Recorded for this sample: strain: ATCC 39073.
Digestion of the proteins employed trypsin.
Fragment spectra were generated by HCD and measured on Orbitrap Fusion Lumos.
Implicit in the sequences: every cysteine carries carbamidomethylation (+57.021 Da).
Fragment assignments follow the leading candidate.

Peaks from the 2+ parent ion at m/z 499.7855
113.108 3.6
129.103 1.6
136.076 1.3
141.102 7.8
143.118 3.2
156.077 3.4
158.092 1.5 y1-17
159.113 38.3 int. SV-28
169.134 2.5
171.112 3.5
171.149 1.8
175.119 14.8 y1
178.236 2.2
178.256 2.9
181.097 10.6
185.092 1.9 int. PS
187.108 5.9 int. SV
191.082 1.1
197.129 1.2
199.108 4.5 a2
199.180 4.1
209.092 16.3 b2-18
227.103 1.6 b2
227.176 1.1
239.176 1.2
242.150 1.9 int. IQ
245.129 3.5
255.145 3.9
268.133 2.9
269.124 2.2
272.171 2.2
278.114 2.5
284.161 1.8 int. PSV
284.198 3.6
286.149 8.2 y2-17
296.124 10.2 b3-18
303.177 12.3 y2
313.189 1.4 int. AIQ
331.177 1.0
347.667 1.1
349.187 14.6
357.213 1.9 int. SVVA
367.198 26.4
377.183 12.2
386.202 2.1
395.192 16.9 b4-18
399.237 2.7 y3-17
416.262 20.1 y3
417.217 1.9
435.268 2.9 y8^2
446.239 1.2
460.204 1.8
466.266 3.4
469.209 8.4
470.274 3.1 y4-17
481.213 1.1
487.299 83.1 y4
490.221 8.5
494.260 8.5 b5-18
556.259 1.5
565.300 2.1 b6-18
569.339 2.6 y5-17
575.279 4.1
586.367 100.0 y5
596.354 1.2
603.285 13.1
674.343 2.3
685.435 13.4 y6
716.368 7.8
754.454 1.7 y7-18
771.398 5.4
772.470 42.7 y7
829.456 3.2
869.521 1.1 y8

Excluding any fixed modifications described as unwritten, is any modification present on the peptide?
The answer is no.

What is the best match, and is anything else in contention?
EPSVVAIQR (secure, 99%)
Probable co-eluting peptide: GIIIGEGGQR [z=2] - b2 171.112, b3 284.198, y4 417.217, y6 603.285, y7 716.368, y8 829.456